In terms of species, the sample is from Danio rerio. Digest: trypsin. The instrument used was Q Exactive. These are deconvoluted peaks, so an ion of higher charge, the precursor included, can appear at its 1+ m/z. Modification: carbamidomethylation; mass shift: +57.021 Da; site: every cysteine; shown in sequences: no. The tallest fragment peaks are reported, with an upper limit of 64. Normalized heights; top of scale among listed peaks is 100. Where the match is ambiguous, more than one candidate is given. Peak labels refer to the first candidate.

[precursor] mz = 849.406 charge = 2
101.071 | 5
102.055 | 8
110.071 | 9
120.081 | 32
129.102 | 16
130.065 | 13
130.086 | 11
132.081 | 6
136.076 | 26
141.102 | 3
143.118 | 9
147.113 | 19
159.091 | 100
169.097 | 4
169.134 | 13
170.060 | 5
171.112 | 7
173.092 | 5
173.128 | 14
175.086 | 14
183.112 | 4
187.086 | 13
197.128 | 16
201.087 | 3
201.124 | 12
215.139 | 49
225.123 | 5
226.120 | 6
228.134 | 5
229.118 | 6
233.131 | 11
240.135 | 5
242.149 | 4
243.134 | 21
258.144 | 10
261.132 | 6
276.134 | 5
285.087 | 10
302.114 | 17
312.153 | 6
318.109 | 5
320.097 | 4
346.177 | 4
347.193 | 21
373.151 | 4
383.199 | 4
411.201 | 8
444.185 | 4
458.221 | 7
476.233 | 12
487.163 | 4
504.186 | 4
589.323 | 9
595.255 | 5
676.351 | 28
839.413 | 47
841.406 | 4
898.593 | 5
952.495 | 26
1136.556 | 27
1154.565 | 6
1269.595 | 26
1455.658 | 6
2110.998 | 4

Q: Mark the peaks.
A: 147.113 y1 | 347.193 y3 | 476.233 y4 | 589.323 y5 | 676.351 y6 | 839.413 y7 | 952.495 y8 | 1154.565 y9 | 1269.595 y10 | 1455.658 y11 | 243.134 b2 | 129.102 y1-H2O | 130.086 y1-NH3 | 258.144 y2-H2O | 458.221 y4-H2O | 1136.556 y9-H2O | 225.123 b2-H2O | 411.201 b3-H2O | 102.055 a1 | 215.139 a2 | 173.092 int(EA-CO) | 173.128 int(SL-CO) | 183.112 int(SL-H2O) | 201.087 int(EA) | 201.124 int(SL) | 302.114 int(WD) | 318.109 int(DW[+15.9949]) | 504.186 int(WDW[+15.9949]) | 136.076 imm Y | 159.091 imm W

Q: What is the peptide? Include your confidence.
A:
1) ELWDW[+15.9949]LYSLEAEK (confidence 90%)